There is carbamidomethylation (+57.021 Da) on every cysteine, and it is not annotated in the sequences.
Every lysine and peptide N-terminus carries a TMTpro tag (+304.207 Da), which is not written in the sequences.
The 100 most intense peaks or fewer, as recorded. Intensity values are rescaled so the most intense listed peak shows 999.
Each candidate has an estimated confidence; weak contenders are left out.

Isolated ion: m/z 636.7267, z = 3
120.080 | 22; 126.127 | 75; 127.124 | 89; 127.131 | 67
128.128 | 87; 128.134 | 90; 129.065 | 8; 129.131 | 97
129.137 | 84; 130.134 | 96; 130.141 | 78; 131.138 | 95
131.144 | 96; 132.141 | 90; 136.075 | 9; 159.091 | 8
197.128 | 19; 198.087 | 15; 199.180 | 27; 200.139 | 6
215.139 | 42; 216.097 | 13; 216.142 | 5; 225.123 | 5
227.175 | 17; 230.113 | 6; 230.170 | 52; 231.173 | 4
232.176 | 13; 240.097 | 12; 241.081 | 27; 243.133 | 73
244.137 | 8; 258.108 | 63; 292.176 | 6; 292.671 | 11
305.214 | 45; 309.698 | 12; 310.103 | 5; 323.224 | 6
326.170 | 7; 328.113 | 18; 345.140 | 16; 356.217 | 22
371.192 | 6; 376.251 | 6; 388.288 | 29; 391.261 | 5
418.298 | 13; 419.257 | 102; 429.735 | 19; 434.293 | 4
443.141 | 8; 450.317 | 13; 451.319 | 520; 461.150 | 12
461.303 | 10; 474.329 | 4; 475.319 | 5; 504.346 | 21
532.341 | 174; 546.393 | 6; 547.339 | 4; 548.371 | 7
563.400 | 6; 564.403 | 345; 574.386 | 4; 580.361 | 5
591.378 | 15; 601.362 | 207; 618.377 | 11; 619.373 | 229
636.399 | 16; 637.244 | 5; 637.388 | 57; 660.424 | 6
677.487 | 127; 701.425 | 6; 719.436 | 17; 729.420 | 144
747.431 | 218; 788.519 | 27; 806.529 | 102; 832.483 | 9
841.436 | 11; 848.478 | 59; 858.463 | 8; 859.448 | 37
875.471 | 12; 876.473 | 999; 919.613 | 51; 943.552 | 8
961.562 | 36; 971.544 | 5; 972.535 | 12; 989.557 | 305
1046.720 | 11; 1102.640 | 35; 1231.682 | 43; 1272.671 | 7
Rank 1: NLSQEIIELLK
Reliability: 0.99
Mods: only the fixed ones
Monoisotopic mass: 1907.1589 Da
Matched intensity: 91%
Protein's organism: Mus musculus
Observed mass: 1907.158 Da
Peak labels:
  876.473 b5
  451.319 y1
  564.403 y2
  989.557 b6
  619.373 b3
  747.431 b4
  601.362 b3-H2O
  532.341 b2
  729.420 b4-H2O
  677.487 y3
  806.529 y4
  419.257 b1
  129.131 tag reporter
  130.134 tag reporter
  131.144 tag reporter
  131.138 tag reporter
  128.134 tag reporter
  132.141 tag reporter
  127.124 tag reporter
  128.128 tag reporter
  129.137 tag reporter
  130.141 tag reporter
  126.127 tag reporter
  243.133 int. EI
  127.131 tag reporter
  258.108 int. QE
  848.478 a5
  919.613 y5
  305.214 intact tag
  1231.682 b8
  215.139 int. EI-CO
  859.448 b5-NH3
  961.562 a6
  1102.640 b7
  199.180 int. II-CO
  788.519 y4-H2O
  356.217 int. EII
  504.346 a2
  719.436 a4
  227.175 int. II
  345.140 int. SQE
  591.378 a3
  198.087 int. SQ-H2O
  216.097 int. SQ
  972.535 b6-NH3
  240.097 int. QE-H2O
  858.463 b5-H2O
  244.137 int. EI M+1
  371.192 int. QEI
  546.393 y2-H2O
  230.113 int. QE-CO
  971.544 b6-H2O
  391.261 a1
  216.142 int. EI-CO M+1
  225.123 int. EI-H2O
  434.293 y1-NH3

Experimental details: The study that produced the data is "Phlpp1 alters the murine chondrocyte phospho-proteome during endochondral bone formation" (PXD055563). Sample origin: Mus musculus. Conditions of this sample: material: chondrocytes; extract: total protein (unenriched); fraction: 11. Enzymatic digestion was performed using trypsin. Which instrument? Orbitrap Fusion Lumos.